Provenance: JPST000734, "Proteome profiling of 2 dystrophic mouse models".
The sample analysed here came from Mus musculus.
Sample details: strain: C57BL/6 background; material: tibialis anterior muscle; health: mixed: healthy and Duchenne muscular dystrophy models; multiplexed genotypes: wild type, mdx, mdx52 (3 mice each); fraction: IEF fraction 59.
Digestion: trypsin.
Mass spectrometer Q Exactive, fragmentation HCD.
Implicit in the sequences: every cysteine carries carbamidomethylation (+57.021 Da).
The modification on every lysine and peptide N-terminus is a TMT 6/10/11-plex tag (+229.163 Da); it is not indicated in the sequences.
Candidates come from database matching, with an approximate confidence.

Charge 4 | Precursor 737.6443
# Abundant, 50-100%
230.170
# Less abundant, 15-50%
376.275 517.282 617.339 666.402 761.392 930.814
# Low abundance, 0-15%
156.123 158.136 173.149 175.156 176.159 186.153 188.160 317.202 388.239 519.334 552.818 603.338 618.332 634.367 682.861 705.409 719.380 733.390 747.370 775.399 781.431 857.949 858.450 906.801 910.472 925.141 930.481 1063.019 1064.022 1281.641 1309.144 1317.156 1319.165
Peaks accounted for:
230.170,cleaved tag
317.202,b1
376.275,y1
388.239,b2
517.282,b3
552.818,b6^2
617.339,b7^2
618.332,b4
634.367,y6^2
682.861,b8^2
719.380,a5
733.390,precursor-NH3^4
747.370,b5
775.399,b10^2
781.431,y4
857.949,y10^2
858.450,y10^2 iso1
910.472,y5
Peptide call: SAETEKEMANMKEEFEK 0.99
Mods: only the fixed ones
Theoretical neutral mass: 2946.5490 Da
Mass error: -0.3 ppm
Intensity explained: 52%
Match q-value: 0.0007
From protein: Myosin-1 (Myh1, Q5SX40)
Precursor neutral mass: 2946.548 Da